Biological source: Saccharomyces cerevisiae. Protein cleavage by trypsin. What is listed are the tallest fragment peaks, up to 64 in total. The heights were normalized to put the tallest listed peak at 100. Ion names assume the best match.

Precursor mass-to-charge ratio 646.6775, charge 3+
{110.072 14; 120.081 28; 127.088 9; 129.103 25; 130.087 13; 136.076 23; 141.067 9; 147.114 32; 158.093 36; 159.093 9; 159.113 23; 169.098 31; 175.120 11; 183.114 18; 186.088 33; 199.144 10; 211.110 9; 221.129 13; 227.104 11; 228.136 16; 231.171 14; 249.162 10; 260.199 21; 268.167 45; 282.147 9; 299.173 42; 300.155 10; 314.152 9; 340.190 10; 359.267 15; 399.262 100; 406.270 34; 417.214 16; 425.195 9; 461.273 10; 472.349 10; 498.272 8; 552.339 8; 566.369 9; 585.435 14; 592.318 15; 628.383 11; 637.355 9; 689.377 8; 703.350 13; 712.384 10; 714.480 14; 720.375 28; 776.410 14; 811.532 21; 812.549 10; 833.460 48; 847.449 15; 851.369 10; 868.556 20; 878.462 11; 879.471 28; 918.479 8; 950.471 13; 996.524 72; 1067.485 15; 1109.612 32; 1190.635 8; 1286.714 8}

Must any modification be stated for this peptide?
Nope.

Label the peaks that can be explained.
110.072: imm. H, 129.103: y1-H2O, 130.087: y1-NH3, 147.114: y1, 159.093: imm. W, 211.110: b2-NH3, 228.136: b2, 260.199: y2, 340.190: internal-PEL, 359.267: y3, 406.270: y7^2, 425.195: internal-TWH, 472.349: y4, 552.339: internal-PELIV, 585.435: y5, 712.384: y13^2, 714.480: y6, 811.532: y7, 868.556: y8, 1286.714: y12

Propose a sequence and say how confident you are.
1. LNTWHMDATGPELIVLK (prob. 99%)